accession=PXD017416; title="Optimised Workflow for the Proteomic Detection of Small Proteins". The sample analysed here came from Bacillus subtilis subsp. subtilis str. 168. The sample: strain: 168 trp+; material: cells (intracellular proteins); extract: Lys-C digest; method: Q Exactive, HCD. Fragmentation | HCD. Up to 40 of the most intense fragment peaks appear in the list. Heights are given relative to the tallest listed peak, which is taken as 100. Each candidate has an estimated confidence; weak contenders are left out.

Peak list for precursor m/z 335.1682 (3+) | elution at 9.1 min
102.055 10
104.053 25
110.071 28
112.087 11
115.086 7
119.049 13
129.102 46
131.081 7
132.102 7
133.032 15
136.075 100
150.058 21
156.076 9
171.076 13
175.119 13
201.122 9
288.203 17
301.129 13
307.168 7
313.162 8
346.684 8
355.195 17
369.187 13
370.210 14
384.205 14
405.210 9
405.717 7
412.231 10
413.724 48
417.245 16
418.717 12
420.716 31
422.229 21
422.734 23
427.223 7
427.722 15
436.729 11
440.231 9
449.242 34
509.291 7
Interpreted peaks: y1 +M (150.058) | y7++ (420.716) | b2 +YH (301.129) | b4++ +RR (307.168) | b6++ +PG (384.205) | b7++ +S (427.722) | b7-H2O++ (418.717) | Imm-M (104.053) | Imm-H (110.071) | Imm-R-NH3 (112.087) | Imm-Y (136.075)
Proposed sequence: YHRRPGSM - near certain
Formula: C42H66N16O11S; Theoretical neutral mass: 1002.4818 Da; Explained intensity: 39%; Protein match: Large ribosomal subunit protein uL3 (rplC, P42920); Location: 139-146; Measured neutral mass: 1002.483 Da; Specificity: one end was not made by the enzyme; Order taken from the database: P5-G6